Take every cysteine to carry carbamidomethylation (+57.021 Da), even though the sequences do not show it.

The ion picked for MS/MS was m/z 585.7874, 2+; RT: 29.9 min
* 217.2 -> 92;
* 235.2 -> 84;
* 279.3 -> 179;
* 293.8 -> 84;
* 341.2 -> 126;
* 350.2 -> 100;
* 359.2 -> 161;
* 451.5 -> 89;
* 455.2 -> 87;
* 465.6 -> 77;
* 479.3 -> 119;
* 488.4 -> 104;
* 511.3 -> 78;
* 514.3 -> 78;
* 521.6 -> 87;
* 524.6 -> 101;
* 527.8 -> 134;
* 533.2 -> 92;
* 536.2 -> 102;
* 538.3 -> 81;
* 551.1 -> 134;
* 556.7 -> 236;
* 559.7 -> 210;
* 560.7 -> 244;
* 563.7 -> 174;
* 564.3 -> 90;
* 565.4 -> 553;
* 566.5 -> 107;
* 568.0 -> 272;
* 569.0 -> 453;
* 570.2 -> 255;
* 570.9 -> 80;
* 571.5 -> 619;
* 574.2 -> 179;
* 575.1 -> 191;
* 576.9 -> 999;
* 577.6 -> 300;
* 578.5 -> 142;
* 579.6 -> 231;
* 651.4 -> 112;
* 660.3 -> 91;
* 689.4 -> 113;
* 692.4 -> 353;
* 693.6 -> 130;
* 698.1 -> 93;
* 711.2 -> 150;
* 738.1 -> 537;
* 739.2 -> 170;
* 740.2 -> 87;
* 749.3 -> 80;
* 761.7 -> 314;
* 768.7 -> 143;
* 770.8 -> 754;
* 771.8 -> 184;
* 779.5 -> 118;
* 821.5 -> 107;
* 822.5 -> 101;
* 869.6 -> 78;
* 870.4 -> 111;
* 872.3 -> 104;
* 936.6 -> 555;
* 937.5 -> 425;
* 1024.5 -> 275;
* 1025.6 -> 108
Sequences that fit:
* FSDEGFEVLK (prob. 0.99)
Modifications: none; Precursor mass error: -0.2 ppm; Cleavages seen: 7 of 9; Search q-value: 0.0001; Neutral mass: 1169.560 Da
Ion assignments: b2-H2O at 217.2, b2 at 235.2, y3-H2O at 341.2, b3 at 350.2, y3 at 359.2, b4 at 479.3, y4 at 488.4, b5 at 536.2, p-H2O++ at 576.9, y6 at 692.4, y7 at 821.5, y8 at 936.6, y8 M+1 at 937.5, b9 at 1024.5, b9 M+1 at 1025.6

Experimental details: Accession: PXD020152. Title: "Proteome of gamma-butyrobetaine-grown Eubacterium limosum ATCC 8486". The sample was obtained from Eubacterium limosum. Sample details: strain: ATCC 8486; genome: CP019962.1; material: cells; treatment: gamma-butyrobetaine as growth substrate; dose: 50 mM; medium: defined anaerobic low salt medium. Proteins were subjected to digestion with trypsin. The instrument was Orbitrap Fusion. MS2 resolution: low (0.5 m/z tolerance).